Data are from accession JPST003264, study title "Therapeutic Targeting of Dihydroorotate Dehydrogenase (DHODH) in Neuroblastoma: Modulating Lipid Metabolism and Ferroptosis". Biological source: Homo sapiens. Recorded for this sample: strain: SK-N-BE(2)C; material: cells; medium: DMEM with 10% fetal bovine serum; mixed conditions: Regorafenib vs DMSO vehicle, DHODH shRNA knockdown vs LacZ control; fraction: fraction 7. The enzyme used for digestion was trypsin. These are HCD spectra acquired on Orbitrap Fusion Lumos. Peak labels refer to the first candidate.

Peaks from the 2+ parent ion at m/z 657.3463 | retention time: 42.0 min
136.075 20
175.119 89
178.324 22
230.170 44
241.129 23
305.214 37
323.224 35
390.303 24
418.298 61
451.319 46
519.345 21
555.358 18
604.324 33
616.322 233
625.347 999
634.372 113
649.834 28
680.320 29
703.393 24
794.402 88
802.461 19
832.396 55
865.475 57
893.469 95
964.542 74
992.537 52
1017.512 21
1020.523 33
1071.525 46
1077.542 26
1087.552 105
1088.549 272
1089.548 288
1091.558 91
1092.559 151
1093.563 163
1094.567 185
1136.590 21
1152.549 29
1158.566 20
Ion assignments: y(1) 175.119 | y(5) 680.320 | b(1) 418.298 | b(2) 519.345 | b(3) 634.372 | b(4) 794.402 | b(5) 893.469 | b(6) 992.537 | y(5)-CH4SO 616.322 | y(7)-CH4SO 832.396 | a(1) 390.303 | a(5) 865.475 | a(6) 964.542 | precursor-CH4SO²⁺ 625.347 | intact tag 305.214
Peptide call: (+304.21)-LTDC(+57.02)VVM(+15.99)R (prob. 99%)
Modified residues: a TMTpro tag on the N-terminus, carbamidomethylation on C4 and oxidation on M7
Molecular formula: C48[13C]7H97N13[15N]2O17S2
Monoisotopic mass: 1312.6804 Da
Precursor error: -1.8 ppm
Intensity explained: 53%
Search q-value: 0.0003
Measured neutral mass: 1312.678 Da
Stretches of unproven order: none